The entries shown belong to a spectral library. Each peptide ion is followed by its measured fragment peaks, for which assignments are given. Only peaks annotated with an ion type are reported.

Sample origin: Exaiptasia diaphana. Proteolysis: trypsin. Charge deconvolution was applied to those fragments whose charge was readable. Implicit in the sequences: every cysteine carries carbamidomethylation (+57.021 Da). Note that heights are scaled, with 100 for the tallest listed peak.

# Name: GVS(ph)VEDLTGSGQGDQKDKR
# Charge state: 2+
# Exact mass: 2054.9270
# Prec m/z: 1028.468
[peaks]
  303.214 100 y2
  1175.577 73 y11
  1276.619 52 y12
  175.119 33 y1
  129.102 27 a2
  226.119 27 b3-H3PO4
  674.394 27 y5
  325.187 20 b4-H3PO4
  846.440 20 y7
  1031.521 17 y9
  1504.729 7 y14
  1118.558 6 y10
  418.241 6 y3
Probability correct: 99%

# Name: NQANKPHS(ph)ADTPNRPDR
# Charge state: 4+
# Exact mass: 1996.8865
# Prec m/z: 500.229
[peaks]
  1755.795 100 y15
  1657.813 90 y15-H3PO4
  855.444 82 y7
  1866.837 69 y16-NH3
  1344.641 67 y12-H3PO4
  1684.755 34 y14
  1997.899 31 precursor
  1442.619 28 y12
  555.769 22 y10-H3PO4++
  243.109 20 b2
  226.082 10 b2-NH3
  624.297 10 y11-H3PO4++
  721.812 10 y12++
  521.257 7 y9++
  377.704 6 y6++
Probability correct: 98%